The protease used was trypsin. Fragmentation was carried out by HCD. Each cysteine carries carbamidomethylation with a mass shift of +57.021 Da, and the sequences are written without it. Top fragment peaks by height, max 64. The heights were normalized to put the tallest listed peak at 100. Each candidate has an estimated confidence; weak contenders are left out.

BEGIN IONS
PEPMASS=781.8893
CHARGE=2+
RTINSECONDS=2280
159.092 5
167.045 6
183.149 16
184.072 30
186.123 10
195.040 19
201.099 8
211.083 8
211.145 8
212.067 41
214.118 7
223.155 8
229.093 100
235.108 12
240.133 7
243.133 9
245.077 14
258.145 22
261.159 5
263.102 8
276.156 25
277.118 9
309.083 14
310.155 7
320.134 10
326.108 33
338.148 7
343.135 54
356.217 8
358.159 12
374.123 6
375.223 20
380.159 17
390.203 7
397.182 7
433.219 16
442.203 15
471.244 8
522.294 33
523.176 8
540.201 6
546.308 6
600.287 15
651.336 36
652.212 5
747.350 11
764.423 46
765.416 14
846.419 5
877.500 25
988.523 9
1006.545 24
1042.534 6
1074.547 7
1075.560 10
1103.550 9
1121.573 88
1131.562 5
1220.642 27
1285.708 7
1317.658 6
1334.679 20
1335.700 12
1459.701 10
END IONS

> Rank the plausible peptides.
NNNVDEIIEFVEK
Confidence in the match: secure

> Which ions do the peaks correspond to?
276.156: y2, 375.223: y3, 522.294: y4, 651.336: y5, 764.423: y6, 877.500: y7, 1006.545: y8, 1121.573: y9, 1220.642: y10, 1334.679: y11, 229.093: b2, 343.135: b3, 442.203: b4, 258.145: y2-18, 988.523: y8-18, 1103.550: y9-18, 1317.658: y11-17, 211.083: b2-18, 212.067: b2-17, 326.108: b3-17, 540.201: b5-17, 201.099: a2, 186.123: int. NV-28, 214.118: int. NV, 243.133: int. EI, 245.077: int. DE, 277.118: int. EF, 356.217: int. EII, 358.159: int. DEI, 390.203: int. IEF, 471.244: int. DEII

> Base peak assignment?
At m/z 229.093: b2, corresponding to the first 2 residues (NN), charge 1+.